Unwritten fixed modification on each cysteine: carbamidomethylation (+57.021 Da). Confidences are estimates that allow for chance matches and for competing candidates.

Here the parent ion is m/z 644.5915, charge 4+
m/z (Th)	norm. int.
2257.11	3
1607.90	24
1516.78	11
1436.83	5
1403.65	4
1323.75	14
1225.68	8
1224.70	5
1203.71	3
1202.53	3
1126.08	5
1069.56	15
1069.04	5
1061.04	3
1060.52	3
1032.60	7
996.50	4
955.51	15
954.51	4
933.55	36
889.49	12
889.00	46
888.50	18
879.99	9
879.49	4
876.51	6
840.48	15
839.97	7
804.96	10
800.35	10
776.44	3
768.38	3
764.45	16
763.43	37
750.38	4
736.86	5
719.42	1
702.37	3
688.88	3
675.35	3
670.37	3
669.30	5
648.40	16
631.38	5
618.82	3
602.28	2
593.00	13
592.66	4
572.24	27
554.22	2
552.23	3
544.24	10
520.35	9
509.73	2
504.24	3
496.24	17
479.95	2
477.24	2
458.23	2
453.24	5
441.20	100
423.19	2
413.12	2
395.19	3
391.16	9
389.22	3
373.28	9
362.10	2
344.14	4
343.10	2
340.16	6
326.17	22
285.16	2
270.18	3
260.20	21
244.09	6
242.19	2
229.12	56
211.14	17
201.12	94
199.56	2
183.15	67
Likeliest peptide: no confident match

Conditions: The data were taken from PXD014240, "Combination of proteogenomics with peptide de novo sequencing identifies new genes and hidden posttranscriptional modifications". Sampled organism(s): Sordaria macrospora. Experimental condition: strain: R19027 (wild type); genotype: wild type; genome: PRJNA391581; material: mycelium; time: 7 days; medium: BMM liquid medium; method: trypsin digestion, pH 8. Digestion protease: trypsin.